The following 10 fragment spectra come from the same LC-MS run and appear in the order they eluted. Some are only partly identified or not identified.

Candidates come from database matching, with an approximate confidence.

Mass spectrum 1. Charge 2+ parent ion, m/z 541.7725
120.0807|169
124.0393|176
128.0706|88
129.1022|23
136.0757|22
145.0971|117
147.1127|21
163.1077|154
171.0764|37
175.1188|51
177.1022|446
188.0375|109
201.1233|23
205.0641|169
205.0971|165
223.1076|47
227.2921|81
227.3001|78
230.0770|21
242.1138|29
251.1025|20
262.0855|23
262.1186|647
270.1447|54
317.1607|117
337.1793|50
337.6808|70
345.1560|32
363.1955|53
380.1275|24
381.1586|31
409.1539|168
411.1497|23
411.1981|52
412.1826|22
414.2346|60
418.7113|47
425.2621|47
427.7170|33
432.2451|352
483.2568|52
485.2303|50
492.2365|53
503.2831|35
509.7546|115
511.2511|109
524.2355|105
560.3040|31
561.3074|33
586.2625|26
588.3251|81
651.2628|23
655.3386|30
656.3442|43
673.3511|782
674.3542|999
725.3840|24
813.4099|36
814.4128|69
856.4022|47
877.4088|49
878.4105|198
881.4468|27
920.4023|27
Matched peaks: 175.1188 -> y1 +R, 425.2621 -> y3 +HI, 588.3251 -> y4 +Y, 725.3840 -> y5 +H, 363.1955 -> y5 2+, 427.7170 -> y6 2+ +E, 485.2303 -> y7 2+ +D, 418.7113 -> y6-H2O 2+, 201.1233 -> a2, 136.0757 -> immonium Y
Candidates:
- LDEHYHIR	0.90
Mods: none
Backbone bonds with an ion: 6 of 7
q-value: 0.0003
Taxon: Homo sapiens
Neutral mass: 1081.530 Da
Stretches of unproven order: H6-I7

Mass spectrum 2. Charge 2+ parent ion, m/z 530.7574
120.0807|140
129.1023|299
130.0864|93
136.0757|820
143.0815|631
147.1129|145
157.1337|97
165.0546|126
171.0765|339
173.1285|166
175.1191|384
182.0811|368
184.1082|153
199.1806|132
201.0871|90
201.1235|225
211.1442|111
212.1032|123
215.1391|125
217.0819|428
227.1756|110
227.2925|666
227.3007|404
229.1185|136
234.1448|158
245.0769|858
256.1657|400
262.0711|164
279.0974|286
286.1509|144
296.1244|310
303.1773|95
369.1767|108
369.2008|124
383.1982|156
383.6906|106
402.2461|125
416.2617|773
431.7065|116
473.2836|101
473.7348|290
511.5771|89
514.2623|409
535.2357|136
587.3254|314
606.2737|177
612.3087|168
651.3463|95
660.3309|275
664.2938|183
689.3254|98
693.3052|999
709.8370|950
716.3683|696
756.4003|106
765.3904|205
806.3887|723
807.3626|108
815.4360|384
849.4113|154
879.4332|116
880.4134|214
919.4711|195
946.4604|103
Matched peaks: 182.0811 -> y1 +Y, 296.1244 -> y2 +N, 664.2938 -> y6, 849.4113 -> y8 +GK, 946.4604 -> y9 +P, 473.7348 -> y9 2+, 212.1032 -> b2 +NP, 765.3904 -> b8, 383.1982 -> b8 2+, 879.4332 -> b9 +N, 279.0974 -> y2-NH3, 431.7065 -> b9-NH3 2+, 184.1082 -> a2, 136.0757 -> immonium Y
Candidates:
- NPGKPDGVNY	0.98
Mods: none
Backbone bonds with an ion: 5 of 9
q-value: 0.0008
Taxon: Homo sapiens
Neutral mass: 1059.500 Da
Stretches of unproven order: G3-K4, P5-V8

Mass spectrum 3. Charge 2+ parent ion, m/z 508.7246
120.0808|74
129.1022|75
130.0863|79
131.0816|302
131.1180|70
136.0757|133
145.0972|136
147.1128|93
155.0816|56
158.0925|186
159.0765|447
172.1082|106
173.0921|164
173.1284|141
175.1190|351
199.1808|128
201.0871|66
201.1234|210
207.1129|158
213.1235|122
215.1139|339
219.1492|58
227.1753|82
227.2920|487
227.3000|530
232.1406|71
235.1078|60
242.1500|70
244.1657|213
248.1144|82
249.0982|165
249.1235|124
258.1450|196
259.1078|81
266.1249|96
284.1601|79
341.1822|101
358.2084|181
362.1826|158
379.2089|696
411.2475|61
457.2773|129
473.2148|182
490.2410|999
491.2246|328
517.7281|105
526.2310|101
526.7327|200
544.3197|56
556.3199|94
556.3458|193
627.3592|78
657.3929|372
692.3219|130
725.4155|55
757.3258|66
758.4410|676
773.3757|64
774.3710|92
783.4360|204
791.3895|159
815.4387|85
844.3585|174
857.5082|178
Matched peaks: 175.1190 -> y1 +R, 757.3258 -> y6, 844.3585 -> y7 +S, 173.0921 -> b2 +TA, 158.0925 -> y1-NH3, 155.0816 -> b2-H2O, 145.0972 -> a2, 136.0757 -> immonium Y
Candidates:
- TASGGDYW[Trp->Kynurenin]R	0.35
- none of these	0.65
Neutral mass: 1015.435 Da

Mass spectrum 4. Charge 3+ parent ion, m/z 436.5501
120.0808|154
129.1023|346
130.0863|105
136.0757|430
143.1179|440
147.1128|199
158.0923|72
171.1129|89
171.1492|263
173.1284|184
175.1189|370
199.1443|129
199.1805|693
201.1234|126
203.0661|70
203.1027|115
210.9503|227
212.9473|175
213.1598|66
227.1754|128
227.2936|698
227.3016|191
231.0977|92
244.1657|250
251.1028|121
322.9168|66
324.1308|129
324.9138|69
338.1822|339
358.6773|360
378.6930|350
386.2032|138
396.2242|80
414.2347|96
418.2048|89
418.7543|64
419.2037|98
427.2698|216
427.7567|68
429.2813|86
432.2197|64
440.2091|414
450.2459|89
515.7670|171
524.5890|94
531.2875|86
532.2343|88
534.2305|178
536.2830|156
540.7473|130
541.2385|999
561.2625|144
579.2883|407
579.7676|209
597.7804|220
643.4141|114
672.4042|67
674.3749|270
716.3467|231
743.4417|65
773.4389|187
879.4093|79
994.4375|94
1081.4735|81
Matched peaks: 175.1189 -> y1 +R, 450.2459 -> y3 +QF, 579.2883 -> y4 +Q[Deamidated], 716.3467 -> y5 +H, 358.6773 -> y5 2+, 879.4093 -> y6 +Y, 440.2091 -> y6 2+, 994.4375 -> y7 +D, 1081.4735 -> y8 +S, 541.2385 -> y8 2+, 597.7804 -> y9 2+ +I, 227.1754 -> b2 +II, 158.0923 -> y1-NH3, 532.2343 -> y8-H2O 2+, 199.1805 -> a2, 120.0808 -> immonium F, 136.0757 -> immonium Y
Candidates:
- IISDYHQ[Deamidated]QFR	0.95
Mods: deamidation on Q7
Backbone bonds with an ion: 8 of 9
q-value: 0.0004
Taxon: Homo sapiens
Neutral mass: 1306.628 Da
Stretches of unproven order: Q8-F9

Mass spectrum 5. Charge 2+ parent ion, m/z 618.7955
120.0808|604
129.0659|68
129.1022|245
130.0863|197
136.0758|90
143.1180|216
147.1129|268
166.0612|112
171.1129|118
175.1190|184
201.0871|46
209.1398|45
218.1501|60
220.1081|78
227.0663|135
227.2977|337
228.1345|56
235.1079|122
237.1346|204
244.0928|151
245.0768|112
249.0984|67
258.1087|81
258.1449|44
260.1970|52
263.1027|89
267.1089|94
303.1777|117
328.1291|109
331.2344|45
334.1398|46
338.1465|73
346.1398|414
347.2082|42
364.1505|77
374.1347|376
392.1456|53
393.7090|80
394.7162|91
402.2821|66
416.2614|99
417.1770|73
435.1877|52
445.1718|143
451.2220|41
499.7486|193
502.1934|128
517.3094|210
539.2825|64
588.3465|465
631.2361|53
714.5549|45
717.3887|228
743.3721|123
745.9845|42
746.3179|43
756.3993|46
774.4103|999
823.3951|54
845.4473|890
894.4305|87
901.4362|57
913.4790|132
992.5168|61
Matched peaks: 175.1190 -> y1 +R, 303.1777 -> y2 +Q, 416.2614 -> y3 +L, 517.3094 -> y4 +T, 588.3465 -> y5 +A, 717.3887 -> y6 +E, 774.4103 -> y7 +G, 845.4473 -> y8 +A, 992.5168 -> y9 +F, 245.0768 -> b2 +EN[Deamidated], 392.1456 -> b3 +F, 756.3993 -> y7-H2O, 227.0663 -> b2-H2O, 374.1347 -> b3-H2O, 445.1718 -> b4-H2O, 502.1934 -> b5-H2O, 631.2361 -> b6-H2O, 364.1505 -> a3, 129.0659 -> AG internal, 201.0871 -> EA internal, 235.1079 -> N[Deamidated]F-CO internal, 258.1087 -> AGE internal, 263.1027 -> N[Deamidated]F internal, 334.1398 -> N[Deamidated]FA internal, 120.0808 -> immonium F
Candidates:
- EN[Deamidated]FAGEATLQR	0.95
Mods: deamidation on N2
Backbone bonds with an ion: 9 of 10
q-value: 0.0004
Taxon: Homo sapiens
Neutral mass: 1235.576 Da
Stretches of unproven order: E1-N2

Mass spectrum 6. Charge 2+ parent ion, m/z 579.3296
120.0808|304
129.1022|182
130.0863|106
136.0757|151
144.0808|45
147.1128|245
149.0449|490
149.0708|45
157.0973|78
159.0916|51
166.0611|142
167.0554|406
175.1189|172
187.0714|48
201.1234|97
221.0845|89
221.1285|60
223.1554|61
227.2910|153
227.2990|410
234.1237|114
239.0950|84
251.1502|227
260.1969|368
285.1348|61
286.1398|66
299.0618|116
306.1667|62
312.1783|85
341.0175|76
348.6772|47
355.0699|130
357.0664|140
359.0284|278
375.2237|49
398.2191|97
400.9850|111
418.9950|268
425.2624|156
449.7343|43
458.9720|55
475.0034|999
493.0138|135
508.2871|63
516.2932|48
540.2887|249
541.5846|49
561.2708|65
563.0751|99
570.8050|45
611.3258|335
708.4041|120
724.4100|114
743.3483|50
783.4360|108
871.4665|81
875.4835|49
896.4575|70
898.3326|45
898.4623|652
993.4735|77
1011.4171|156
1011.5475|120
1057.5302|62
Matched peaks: 147.1128 -> y1 +K, 260.1969 -> y2 +L, 375.2237 -> y3 +D, 783.4360 -> b7, 898.4623 -> b8 +D, 449.7343 -> b8 2+, 1011.5475 -> b9 +L, 129.1022 -> y1-H2O, 130.0863 -> y1-NH3
Candidates:
- IGRDLIDDLK	0.50
- none of these	0.50
Neutral mass: 1156.645 Da

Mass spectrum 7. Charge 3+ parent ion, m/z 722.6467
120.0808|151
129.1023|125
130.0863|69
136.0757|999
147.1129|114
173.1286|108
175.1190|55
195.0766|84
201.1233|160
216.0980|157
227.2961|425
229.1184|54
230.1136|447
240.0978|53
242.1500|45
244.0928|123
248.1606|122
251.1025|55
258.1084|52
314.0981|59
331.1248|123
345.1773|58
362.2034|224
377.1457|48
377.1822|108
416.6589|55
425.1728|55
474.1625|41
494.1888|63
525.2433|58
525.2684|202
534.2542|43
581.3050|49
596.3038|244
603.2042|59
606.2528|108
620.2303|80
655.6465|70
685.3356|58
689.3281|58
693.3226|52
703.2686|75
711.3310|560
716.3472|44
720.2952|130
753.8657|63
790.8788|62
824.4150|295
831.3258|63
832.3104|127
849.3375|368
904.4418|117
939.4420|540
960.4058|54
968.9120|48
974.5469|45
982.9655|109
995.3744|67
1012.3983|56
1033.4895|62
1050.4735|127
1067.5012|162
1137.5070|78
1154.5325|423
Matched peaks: 147.1129 -> y1 +K, 248.1606 -> y2 +T, 362.2034 -> y3 +N, 525.2684 -> y4 +Y, 596.3038 -> y5 +A, 711.3310 -> y6 +D, 824.4150 -> y7 +L, 939.4420 -> y8 +D, 1067.5012 -> y9 +Q, 534.2542 -> y9 2+, 1154.5325 -> y10 +S, 968.9120 -> y16 2+, 230.1136 -> b2 +TQ, 377.1822 -> b3 +F, 606.2528 -> b5 +N[Deamidated]N, 720.2952 -> b6 +N, 849.3375 -> b7 +E, 1012.3983 -> b8 +Y, 129.1023 -> y1-H2O, 130.0863 -> y1-NH3, 345.1773 -> y3-NH3, 693.3226 -> y6-H2O, 1050.4735 -> y9-NH3, 525.2433 -> y9-H2O 2+, 1137.5070 -> y10-NH3, 960.4058 -> y16-NH3 2+, 703.2686 -> b6-NH3, 831.3258 -> b7-H2O, 832.3104 -> b7-NH3, 995.3744 -> b8-NH3, 201.1233 -> DL-CO internal, 216.0980 -> SQ internal, 229.1184 -> DL internal, 244.0928 -> NE internal, 251.1025 -> YS internal, 331.1248 -> SQD internal, 377.1457 -> FN[Deamidated]N internal, 494.1888 -> NEYS internal, 120.0808 -> immonium F, 136.0757 -> immonium Y
Candidates:
- TQFN[Deamidated]NNEYSQDLDAYNTK	0.60
- TQFNN[Deamidated]NEYSQDLDAYNTK	0.35
Taxon: Homo sapiens
Neutral mass: 2164.918 Da

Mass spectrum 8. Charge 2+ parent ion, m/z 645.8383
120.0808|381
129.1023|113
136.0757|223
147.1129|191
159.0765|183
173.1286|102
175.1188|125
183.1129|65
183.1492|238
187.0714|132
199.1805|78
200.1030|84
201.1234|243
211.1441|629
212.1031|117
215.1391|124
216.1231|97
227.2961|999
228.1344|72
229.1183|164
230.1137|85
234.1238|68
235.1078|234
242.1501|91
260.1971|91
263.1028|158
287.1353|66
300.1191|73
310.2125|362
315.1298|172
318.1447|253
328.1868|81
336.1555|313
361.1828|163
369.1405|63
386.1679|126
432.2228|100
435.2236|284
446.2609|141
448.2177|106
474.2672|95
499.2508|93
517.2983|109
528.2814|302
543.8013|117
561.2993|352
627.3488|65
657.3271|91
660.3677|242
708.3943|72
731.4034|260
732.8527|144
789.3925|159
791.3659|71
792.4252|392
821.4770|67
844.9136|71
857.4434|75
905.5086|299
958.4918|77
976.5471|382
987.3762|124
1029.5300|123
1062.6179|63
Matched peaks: 147.1129 -> y1 +K, 260.1971 -> y2 +L, 446.2609 -> y4 +GE, 517.2983 -> y5 +A, 792.4252 -> y7 +FQ, 905.5086 -> y8 +L, 976.5471 -> y9 +A, 187.0714 -> b2 +DA, 315.1298 -> b3 +Q, 386.1679 -> b4 +A, 499.2508 -> b5 +L, 129.1023 -> y1-H2O, 627.3488 -> y6-H2O, 543.8013 -> y10-H2O 2+, 369.1405 -> b4-NH3, 159.0765 -> a2, 287.1353 -> a3, 120.0808 -> immonium F
Candidates:
- DAQALFQAGELK	0.99
Mods: none
Backbone bonds with an ion: 8 of 11
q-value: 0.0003
Taxon: Homo sapiens
Neutral mass: 1289.662 Da
Stretches of unproven order: D1-A2, F6-Q7, G9-E10

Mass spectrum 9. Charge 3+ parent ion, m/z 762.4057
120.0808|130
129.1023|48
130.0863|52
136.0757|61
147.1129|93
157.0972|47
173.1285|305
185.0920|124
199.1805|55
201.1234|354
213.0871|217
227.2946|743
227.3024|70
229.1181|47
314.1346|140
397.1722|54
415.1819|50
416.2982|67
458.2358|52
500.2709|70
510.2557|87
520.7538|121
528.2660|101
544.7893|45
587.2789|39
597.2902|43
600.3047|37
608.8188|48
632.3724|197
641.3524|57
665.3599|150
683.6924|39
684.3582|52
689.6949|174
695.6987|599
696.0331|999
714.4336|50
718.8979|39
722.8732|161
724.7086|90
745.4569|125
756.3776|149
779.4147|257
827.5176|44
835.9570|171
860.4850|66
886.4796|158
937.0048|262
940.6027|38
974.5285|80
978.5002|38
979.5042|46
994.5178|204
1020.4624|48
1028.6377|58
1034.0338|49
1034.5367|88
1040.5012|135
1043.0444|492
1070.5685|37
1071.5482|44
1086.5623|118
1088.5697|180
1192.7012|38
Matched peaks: 147.1129 -> y1 +K, 416.2982 -> y3 +LR, 632.3724 -> y5 +SE, 745.4569 -> y6 +I, 860.4850 -> y7 +D, 974.5285 -> y8 +N, 1088.5697 -> y9 +N, 544.7893 -> y9 2+, 608.8188 -> y10 2+ +Q, 665.3599 -> y11 2+ +L, 722.8732 -> y12 2+ +D, 779.4147 -> y13 2+ +L, 835.9570 -> y14 2+ +L, 886.4796 -> y15 2+ +T, 937.0048 -> y16 2+ +T, 994.5178 -> y17 2+ +D, 1043.0444 -> y18 2+ +P, 695.6987 -> y18 3+, 1086.5623 -> y19 2+ +S, 724.7086 -> y19 3+, 201.1234 -> b2 +IS, 129.1023 -> y1-H2O, 130.0863 -> y1-NH3, 1070.5685 -> y9-H2O, 1071.5482 -> y9-NH3, 600.3047 -> y10-NH3 2+, 1034.0338 -> y18-H2O 2+, 1034.5367 -> y18-NH3 2+, 597.2902 -> b6-H2O, 173.1285 -> a2, 157.0972 -> SP-CO internal, 185.0920 -> SP internal, 213.0871 -> PD internal, 229.1181 -> LD internal, 314.1346 -> PDT internal, 415.1819 -> PDTT internal, 528.2660 -> PDTTL internal, 641.3524 -> PDTTLL internal, 696.0331 -> y18 3+ isotope
Candidates:
- ISPDTTLLDLQNNDISELRK	0.99
Mods: none
Backbone bonds with an ion: 17 of 19
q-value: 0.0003
Taxon: Homo sapiens
Neutral mass: 2284.195 Da
Stretches of unproven order: S16-E17, L18-R19

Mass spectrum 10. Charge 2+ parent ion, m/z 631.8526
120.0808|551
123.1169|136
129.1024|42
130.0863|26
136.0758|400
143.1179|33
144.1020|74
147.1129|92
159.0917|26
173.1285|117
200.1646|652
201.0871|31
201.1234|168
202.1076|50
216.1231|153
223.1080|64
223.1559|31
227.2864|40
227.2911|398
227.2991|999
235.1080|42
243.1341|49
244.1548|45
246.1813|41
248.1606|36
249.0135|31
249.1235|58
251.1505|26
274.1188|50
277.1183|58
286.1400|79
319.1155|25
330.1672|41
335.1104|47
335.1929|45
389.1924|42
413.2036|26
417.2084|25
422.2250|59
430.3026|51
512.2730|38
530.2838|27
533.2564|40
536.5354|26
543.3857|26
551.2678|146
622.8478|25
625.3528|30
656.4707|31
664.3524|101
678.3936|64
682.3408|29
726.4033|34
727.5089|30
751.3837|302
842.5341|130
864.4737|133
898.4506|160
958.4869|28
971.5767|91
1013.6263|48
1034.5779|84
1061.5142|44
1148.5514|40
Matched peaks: 147.1129 -> y1 +K, 246.1813 -> y2 +V, 430.3026 -> y4 +AI, 543.3857 -> y5 +L, 656.4707 -> y6 +L, 727.5089 -> y7 +A, 842.5341 -> y8 +D, 971.5767 -> y9 +E, 129.1024 -> y1-H2O, 130.0863 -> y1-NH3, 274.1188 -> b3-H2O, 622.8478 -> prec-H2O 2+, 120.0808 -> immonium F
Candidates:
- GSFEDALLAIVK	0.99
Mods: none
Backbone bonds with an ion: 8 of 11
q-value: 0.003
Taxon: Homo sapiens
Neutral mass: 1261.691 Da
Stretches of unproven order: G1-F3, A9-I10

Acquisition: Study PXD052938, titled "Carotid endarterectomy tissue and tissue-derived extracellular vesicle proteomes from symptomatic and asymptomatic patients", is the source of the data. Organism(s): Homo sapiens. Carotid endarterectomy specimens from symptomatic and asymptomatic patients were dissected into the maximally diseased plaque zone and adjacent marginal zones. Extracellular vesicles were isolated from each region and profiled by label-free proteomics alongside a subset of intact tissues. The aim is to see how the plaque vesicle proteome differs by symptom status and tissue region. Peptides were generated by digestion with trypsin. Spectra were acquired by HCD fragmentation; the instrument was Orbitrap Exploris 480.